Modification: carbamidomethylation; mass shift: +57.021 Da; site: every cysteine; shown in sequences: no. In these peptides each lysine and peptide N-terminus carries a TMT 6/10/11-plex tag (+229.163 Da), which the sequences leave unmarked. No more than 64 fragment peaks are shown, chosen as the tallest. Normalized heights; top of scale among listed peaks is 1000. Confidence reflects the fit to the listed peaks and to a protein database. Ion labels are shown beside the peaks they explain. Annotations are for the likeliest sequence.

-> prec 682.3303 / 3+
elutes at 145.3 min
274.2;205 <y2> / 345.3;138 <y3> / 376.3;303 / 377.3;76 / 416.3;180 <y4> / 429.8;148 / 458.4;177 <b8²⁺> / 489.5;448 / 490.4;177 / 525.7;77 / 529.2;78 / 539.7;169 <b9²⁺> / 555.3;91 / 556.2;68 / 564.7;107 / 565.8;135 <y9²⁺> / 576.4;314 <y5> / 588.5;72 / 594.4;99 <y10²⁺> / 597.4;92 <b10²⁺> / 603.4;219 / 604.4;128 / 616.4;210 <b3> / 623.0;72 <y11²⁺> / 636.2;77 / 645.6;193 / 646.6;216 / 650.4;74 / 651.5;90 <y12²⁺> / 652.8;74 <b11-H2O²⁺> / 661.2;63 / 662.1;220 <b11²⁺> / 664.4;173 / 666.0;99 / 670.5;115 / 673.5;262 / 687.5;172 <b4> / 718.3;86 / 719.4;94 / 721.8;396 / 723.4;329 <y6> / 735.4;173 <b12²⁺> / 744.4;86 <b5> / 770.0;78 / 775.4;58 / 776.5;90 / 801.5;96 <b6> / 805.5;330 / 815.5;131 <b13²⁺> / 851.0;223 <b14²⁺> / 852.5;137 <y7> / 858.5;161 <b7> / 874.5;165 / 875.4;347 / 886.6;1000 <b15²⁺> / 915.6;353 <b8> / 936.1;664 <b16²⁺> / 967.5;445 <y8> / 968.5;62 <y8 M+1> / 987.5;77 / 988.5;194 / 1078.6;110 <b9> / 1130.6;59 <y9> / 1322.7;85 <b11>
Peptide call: CLLAGGGGYDEFCAAVR
Probability correct: 99%
Modifications: only the fixed ones
Calculated mass: 2043.9709 Da
Precursor mass error: -0.9 ppm
Intensity explained: 56%
Cleavages seen: 14 of 16
Protein match: E3 ubiquitin-protein ligase UBR3 (UBR3, Q6ZT12)
Protein positions: 96-112
Protein's organism: Homo sapiens
Precursor neutral mass: 2043.969 Da
Stretches of unproven order: C1-L3

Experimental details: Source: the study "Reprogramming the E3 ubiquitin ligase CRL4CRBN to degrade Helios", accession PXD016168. The biological material was derived from Homo sapiens. Sample conditions: run type: fraction series; strain: Jurkat; material: cells; health: T-cell acute lymphoblastic leukemia cell line; time: 4 hours; tmt channels: vehicle (DMSO) x3, ALV1 1 µM, ALV2 1 µM; fraction: 13. Cleaved with trypsin. The instrument in this experiment was Orbitrap Fusion Lumos; ions were fragmented by CID. Expect fragment mass errors of up to 0.5 m/z.